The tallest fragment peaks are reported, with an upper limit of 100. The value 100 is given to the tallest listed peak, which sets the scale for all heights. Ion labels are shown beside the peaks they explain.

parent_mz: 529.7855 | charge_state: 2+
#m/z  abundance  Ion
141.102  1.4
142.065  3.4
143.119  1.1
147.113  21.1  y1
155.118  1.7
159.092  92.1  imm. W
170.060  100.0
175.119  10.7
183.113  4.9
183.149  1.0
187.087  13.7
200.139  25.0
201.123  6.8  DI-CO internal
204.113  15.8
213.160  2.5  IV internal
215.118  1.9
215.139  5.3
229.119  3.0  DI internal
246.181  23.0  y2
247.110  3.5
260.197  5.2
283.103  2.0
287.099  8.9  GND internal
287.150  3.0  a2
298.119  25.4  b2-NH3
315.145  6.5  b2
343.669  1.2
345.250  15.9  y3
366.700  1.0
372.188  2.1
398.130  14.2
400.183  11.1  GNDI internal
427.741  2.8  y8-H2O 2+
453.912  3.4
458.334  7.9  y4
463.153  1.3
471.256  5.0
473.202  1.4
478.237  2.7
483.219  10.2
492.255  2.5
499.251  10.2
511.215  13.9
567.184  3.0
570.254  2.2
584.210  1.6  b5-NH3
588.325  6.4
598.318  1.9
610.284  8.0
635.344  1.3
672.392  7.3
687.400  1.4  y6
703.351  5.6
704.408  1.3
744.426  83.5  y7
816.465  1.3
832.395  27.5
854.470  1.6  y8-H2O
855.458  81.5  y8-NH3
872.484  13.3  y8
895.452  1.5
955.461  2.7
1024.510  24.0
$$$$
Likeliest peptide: WQGNDIVVK - almost certain, 99%
Modifications: none; Calculated monoisotopic mass: 1057.5556 Da; Explained intensity: 53%; Species: Mus musculus; Precursor neutral mass: 1057.556 Da; Order taken from the database: N4-D5

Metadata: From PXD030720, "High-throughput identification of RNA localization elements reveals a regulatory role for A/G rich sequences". Sample species: Mus musculus. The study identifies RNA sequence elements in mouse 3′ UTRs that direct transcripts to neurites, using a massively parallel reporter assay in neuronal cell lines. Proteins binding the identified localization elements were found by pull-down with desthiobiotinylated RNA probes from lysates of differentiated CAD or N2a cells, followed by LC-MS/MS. Sample conditions: material: RNA pull-down eluate from differentiated neuronal cell lysate; extract: desthiobiotinylated RNA affinity purification. The digestion used trypsin. Data were collected on Q Exactive HF. Fragment peaks have been charge-reduced to 1+ wherever their charge could be determined.